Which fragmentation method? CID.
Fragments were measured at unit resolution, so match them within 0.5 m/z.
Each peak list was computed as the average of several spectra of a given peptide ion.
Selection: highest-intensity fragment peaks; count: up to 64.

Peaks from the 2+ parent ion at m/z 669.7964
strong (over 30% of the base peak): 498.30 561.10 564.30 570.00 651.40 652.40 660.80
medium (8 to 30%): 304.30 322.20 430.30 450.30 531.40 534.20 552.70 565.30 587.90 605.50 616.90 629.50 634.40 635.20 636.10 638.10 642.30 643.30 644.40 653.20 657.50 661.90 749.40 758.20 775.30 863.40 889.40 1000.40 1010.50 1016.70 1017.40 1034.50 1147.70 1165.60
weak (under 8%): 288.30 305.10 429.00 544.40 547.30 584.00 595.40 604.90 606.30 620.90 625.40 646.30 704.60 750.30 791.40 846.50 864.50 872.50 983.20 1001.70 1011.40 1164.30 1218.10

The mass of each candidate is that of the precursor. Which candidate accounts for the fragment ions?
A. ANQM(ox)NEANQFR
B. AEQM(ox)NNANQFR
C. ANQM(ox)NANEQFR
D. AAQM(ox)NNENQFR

B fits best.

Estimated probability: 99%
Labelled peaks: precursor-H2O 2+ at 660.80; y9 2+ at 570.00; y4 at 564.30; y2 at 322.20; y5 at 635.20; y3 at 450.30; y8 at 1010.50; y7 at 863.40; b7-NH3 at 758.20; y10 2+ at 634.40; b9-NH3 at 1000.40; b9 at 1017.40; b7 at 775.30; y6 at 749.40; y5 13C at 636.10; b8 at 889.40; y4 13C at 565.30; y7 13C at 864.50; y4-NH3 at 547.30; y8 13C at 1011.40; y7-NH3 at 846.50; y6 13C at 750.30; y10-H2O 2+ at 625.40